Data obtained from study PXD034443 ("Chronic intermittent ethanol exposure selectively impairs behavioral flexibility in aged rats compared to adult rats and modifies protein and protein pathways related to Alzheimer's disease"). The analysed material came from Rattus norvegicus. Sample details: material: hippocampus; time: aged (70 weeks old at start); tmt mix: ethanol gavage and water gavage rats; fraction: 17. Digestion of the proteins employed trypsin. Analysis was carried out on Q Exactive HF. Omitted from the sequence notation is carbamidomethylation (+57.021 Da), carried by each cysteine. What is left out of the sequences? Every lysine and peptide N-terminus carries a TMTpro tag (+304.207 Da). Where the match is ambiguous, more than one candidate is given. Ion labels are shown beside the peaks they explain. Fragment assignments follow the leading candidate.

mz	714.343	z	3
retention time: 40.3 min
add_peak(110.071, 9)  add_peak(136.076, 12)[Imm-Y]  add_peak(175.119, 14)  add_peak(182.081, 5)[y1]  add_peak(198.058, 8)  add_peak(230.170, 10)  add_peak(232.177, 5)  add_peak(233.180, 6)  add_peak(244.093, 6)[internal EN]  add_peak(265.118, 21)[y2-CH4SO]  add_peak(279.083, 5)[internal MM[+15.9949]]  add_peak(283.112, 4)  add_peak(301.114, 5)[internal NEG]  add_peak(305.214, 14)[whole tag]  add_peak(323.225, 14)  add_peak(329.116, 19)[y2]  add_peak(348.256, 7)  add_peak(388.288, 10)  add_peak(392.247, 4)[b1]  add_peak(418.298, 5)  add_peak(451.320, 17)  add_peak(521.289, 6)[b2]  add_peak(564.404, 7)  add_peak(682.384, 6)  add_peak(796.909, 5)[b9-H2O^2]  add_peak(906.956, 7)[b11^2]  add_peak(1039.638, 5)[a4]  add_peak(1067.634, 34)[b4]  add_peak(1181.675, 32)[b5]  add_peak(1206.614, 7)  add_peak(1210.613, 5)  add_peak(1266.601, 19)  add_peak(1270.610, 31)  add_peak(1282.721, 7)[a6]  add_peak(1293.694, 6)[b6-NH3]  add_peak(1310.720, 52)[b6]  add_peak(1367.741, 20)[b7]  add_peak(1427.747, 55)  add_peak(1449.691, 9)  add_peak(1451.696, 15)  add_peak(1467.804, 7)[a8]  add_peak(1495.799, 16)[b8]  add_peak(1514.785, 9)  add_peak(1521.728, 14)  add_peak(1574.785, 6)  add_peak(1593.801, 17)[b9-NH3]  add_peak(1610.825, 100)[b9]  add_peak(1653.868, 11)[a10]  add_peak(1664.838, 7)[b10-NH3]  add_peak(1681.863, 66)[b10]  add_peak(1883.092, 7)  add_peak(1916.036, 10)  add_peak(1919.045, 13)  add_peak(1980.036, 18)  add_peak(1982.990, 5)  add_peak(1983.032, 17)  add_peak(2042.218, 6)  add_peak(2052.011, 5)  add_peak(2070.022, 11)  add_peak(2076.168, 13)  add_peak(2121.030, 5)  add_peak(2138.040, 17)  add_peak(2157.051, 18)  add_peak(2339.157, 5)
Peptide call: SENKNEGQDAMM[+15.9949]Y
Estimated probability: 99%
Molecular formula: C76[13C]14H143N19[15N]4O32S2
Backbone bonds with an ion: 11 of 12
Protein: Neuroplastin (Nptn, P97546)
Position in protein: 245-257
Species: Rattus norvegicus
Observed mass: 2140.007 Da
Peptide ends: one end was not made by the enzyme
Order not fixed by the main ion series: N3-K4